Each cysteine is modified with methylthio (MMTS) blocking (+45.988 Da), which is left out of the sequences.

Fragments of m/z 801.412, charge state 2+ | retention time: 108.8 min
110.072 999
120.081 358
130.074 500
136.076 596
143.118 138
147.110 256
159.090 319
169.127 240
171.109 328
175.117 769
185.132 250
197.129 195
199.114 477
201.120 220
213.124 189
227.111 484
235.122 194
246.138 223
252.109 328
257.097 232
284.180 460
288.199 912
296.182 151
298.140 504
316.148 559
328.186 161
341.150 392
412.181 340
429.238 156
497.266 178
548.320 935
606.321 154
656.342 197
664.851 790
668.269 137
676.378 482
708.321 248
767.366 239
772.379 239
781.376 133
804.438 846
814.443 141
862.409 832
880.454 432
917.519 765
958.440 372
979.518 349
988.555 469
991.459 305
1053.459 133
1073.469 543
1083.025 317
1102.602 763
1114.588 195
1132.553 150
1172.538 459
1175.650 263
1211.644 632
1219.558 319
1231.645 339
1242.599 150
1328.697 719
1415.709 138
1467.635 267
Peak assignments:
y1 +R: 175.117
y2 +L: 288.199
y4 +PY: 548.320
y5 +Q: 676.378
y6 +Q: 804.438
y7 +L: 917.519
y8 +A: 988.555
y9 +N: 1102.602
y10 +E: 1231.645
y11 +P: 1328.697
y11++: 664.851
y11-NH3++: 656.342
b6-NH3: 668.269
internal-PENA: 412.181
Imm-Y: 136.076
Imm-W: 159.090
Possible sequences:
#1 WSPENALQQPYLR	90%
Formula: C73H108N20O21
Matched intensity: 38%
Backbone bonds with an ion: 10 of 12
Source protein: Amine oxidase (AOC3, A0A1D5PTV1)
Location: 543-555
Species: Gallus gallus
Precursor neutral mass: 1600.809 Da

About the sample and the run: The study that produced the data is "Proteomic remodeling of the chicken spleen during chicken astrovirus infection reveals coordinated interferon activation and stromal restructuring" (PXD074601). The sample material stems from Gallus gallus. The sample: strain: specific-pathogen-free White Leghorn; material: spleen; time: 4 days post-infection. Protease: trypsin. Recorded on Q Exactive.